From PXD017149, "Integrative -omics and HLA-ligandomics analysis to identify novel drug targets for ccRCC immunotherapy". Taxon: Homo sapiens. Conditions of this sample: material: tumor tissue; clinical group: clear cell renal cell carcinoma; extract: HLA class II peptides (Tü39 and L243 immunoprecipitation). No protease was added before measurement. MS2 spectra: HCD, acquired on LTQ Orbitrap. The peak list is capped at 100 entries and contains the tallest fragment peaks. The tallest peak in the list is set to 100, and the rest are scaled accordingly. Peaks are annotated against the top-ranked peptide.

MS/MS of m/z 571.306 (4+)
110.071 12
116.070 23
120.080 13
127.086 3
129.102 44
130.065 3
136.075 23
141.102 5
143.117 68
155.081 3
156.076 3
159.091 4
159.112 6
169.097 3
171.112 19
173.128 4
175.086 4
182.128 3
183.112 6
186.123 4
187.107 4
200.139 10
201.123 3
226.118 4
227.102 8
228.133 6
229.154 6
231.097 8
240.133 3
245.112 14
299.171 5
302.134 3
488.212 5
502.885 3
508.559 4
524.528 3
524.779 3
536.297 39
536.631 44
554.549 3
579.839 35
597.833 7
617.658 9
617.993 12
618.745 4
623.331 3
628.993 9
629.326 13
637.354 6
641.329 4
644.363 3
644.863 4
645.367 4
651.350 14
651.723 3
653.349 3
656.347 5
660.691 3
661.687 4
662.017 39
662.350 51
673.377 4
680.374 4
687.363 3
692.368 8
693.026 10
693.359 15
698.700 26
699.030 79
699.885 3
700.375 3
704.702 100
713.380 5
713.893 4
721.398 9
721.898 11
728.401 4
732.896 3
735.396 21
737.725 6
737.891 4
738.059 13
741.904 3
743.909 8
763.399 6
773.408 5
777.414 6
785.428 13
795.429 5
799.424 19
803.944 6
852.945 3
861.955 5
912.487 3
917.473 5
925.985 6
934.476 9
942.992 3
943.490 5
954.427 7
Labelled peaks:
120.08 imm. F
136.08 imm. Y
143.12 a2
171.11 b2
227.10 y2-H2O
245.11 y2
299.17 b3
302.13 y3
536.30 y13+++
536.63 y13+++ 13C
579.84 y10++
628.99 y15+++
629.33 y6-H2O
644.36 y11++
644.86 y11++ 13C
645.37 y11++ 13C2
662.02 y16+++
662.35 y16+++ 13C
704.70 y17+++
713.89 y12-NH3++
737.73 y18+++
738.06 y18+++ 13C
785.43 y7-H2O
795.43 y13-NH3++
803.94 y13++
852.95 y14-NH3++
934.48 y15-NH3++
942.99 y15++
943.49 y15++ 13C
Proposed peptide: AVQVYDYREKRARVVFGPE (high)
Molecular formula: C103H160N30O29; Calculated mass: 2281.1967 Da; Intensity explained: 50%; Cleavages seen: 9 of 18; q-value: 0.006; Species: Homo sapiens